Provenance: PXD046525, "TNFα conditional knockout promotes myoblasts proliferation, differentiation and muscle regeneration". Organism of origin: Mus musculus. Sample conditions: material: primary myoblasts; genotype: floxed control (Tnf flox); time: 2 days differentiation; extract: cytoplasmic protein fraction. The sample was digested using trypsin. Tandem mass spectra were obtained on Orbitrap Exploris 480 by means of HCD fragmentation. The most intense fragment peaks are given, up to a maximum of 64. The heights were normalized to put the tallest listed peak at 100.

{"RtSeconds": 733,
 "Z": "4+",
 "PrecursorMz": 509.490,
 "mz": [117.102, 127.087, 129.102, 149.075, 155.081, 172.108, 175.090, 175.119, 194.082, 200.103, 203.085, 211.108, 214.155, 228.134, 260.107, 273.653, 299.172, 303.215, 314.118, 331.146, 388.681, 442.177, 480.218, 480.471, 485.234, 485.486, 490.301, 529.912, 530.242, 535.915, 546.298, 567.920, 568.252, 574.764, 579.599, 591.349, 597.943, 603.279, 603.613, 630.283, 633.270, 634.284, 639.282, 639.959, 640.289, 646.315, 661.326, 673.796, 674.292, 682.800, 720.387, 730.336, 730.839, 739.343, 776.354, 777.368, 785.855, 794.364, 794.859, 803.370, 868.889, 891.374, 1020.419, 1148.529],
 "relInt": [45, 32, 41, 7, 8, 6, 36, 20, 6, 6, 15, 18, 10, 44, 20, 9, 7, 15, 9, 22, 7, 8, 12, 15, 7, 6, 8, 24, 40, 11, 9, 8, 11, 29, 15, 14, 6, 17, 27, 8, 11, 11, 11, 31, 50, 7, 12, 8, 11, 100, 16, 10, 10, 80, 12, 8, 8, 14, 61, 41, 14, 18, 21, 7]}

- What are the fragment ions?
  QA-28 internal	172.108
AM-28 internal	175.090
y1	175.119
QA internal	200.103
AM internal	203.085
b2-17	211.108
b2	228.134
MQ internal	260.107
y4^2	273.653
b3	299.172
y2	303.215
QAM internal	331.146
y6^2	388.681
y13^3	535.915
y4	546.298
y9^2	574.764
y14^3	579.599
y15^3	603.279
y15^3 M+1	603.613
y10-18^2	630.283
y10^2	639.282
y5	661.326
y11-18^2	673.796
y11-17^2	674.292
y11^2	682.800
y12-18^2	730.336
y12-17^2	730.839
y12^2	739.343
y6	776.354
y13-18^2	794.364
y13-17^2	794.859
y13^2	803.370
y14^2	868.889
y7	891.374
y8	1020.419
y9	1148.529

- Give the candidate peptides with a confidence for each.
  VQAMQISEKEDDDNEKR
Certainty: firm, 99%

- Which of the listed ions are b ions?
  b2 and b3.